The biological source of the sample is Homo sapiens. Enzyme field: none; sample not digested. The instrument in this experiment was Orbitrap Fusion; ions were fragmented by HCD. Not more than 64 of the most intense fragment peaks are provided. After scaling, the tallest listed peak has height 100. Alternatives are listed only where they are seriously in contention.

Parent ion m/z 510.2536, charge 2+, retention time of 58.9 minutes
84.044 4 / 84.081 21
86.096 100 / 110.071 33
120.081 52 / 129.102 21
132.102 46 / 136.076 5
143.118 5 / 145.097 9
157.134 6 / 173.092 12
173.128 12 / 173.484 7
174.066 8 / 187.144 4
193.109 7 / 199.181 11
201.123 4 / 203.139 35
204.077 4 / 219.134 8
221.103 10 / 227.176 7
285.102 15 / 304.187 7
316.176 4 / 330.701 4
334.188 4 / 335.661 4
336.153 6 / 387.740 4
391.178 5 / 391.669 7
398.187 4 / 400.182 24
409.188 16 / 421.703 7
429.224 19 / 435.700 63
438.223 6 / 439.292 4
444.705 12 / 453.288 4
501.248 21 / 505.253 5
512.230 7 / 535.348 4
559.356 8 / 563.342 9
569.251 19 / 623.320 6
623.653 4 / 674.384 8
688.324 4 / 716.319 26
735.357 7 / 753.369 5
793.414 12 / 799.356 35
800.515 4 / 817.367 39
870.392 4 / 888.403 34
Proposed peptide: HM(ox)INGFTAL, high
PTMs: oxidation on M2; Theoretical neutral mass: 1018.4906 Da; Explained intensity: 70%; Bonds covered: 7 of 8; Measured neutral mass: 1018.493 Da; Order not shown by the fragments: H1-M2
Peaks accounted for: 86.096 is imm L/I, 110.071 is imm H, 120.081 is imm F, 132.102 is y1, 145.097 is int TA-CO, 173.092 is int TA, 203.139 is y2, 221.103 is b2-CH4SO, 285.102 is b2, 304.187 is y3, 334.188 is b3-CH4SO, 398.187 is b3, 400.182 is b7-H2O²⁺, 409.188 is b7²⁺, 435.700 is b8-H2O²⁺, 444.705 is b8²⁺, 501.248 is p-H2O²⁺, 505.253 is b5-CH4SO, 512.230 is b4, 569.251 is b5, 688.324 is a6, 716.319 is b6, 753.369 is b7-CH4SO, 799.356 is b7-H2O, 817.367 is b7, 870.392 is b8-H2O, 888.403 is b8